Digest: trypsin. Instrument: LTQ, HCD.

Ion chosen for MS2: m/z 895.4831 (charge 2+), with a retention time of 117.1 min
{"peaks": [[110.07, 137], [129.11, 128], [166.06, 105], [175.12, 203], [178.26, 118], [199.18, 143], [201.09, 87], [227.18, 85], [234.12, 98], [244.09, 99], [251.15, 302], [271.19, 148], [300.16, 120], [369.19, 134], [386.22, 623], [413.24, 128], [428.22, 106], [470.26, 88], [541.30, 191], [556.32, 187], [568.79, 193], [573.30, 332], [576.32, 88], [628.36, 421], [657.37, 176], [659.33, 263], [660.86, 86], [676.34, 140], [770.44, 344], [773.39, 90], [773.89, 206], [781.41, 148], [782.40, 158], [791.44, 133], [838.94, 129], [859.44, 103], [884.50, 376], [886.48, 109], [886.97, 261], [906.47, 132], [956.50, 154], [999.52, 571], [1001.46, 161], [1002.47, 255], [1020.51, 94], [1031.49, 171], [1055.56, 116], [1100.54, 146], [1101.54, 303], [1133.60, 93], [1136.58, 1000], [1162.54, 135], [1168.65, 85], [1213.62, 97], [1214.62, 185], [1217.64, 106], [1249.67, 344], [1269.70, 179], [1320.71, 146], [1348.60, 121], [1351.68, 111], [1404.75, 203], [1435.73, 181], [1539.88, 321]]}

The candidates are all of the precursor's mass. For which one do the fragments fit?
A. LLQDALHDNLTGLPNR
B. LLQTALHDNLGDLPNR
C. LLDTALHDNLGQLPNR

Candidate A, LLQDALHDNLTGLPNR.

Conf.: confident
Explained peaks:
m/z 110.07: imm H
m/z 175.12: y1
m/z 199.18: a2
m/z 227.18: b2
m/z 244.09: int(QD)
m/z 251.15: int(LH)
m/z 300.16: int(DAL)
m/z 369.19: y3-17
m/z 386.22: y3
m/z 428.22: int(LQDA)
m/z 470.26: b4
m/z 541.30: b5
m/z 556.32: y5
m/z 568.79: y10^2
m/z 657.37: y6
m/z 660.86: y12^2
m/z 773.39: y14-18^2
m/z 773.89: y14-17^2
m/z 782.40: y14^2
m/z 791.44: b7
m/z 838.94: y15^2
m/z 884.50: y8
m/z 886.48: prec-18^2
m/z 886.97: prec-17^2
m/z 906.47: b8
m/z 999.52: y9
m/z 1020.51: b9
m/z 1133.60: b10
m/z 1136.58: y10
m/z 1249.67: y11
m/z 1320.71: y12
m/z 1404.75: b13
m/z 1435.73: y13
Likely interfering peptide: AEIEGEMGDSLPGMQAR (2+, m/z 895.91): b2 201.09, y6 659.33, y8 859.44, y10 1031.49, y11 1162.54, y13 1348.60